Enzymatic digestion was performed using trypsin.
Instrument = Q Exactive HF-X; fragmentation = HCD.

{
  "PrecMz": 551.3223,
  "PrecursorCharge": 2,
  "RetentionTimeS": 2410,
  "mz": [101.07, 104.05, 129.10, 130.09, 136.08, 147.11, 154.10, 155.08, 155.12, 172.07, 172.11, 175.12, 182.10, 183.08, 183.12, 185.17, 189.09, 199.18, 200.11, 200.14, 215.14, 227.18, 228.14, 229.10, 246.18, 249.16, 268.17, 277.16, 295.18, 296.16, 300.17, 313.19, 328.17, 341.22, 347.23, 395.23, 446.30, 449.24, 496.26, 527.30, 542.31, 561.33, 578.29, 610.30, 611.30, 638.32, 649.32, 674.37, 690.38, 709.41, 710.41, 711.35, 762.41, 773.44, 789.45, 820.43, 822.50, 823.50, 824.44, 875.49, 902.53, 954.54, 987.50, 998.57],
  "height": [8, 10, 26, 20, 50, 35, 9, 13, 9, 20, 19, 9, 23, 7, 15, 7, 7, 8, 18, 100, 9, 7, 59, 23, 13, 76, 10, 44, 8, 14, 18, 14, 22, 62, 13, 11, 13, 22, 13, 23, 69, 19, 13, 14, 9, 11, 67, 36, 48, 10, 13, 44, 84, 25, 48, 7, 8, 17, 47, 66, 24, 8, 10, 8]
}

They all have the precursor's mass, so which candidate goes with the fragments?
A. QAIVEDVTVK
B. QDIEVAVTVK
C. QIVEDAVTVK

A (QAIVEDVTVK). Matched b and y ions by option: 9 for A, 4 for B and 5 for C.

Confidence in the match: 90%
Peak identities: y1+ at 147.11; y2+ at 246.18; y3+ at 347.23; y4+ at 446.30; y5+ at 561.33; y6+ at 690.38; y7+ at 789.45; y7++ at 395.23; y8+ at 902.53; b2+ at 200.11; b3+ at 313.19; y1-H2O+ at 129.10; y1-NH3+ at 130.09; b2-H2O+ at 182.10; b2-NH3+ at 183.08; b3-H2O+ at 295.18; b3-NH3+ at 296.16; a1+ at 101.07; a2+ at 172.11; precursor-H2O++ at 542.31
Probable second peptide in the scan: LYITNAYSR [z=2] - y1+ at 175.12; b2+ at 277.16; y4+ at 496.26; y5+ at 610.30; y6+ at 711.35; y7+ at 824.44; y8+ at 987.50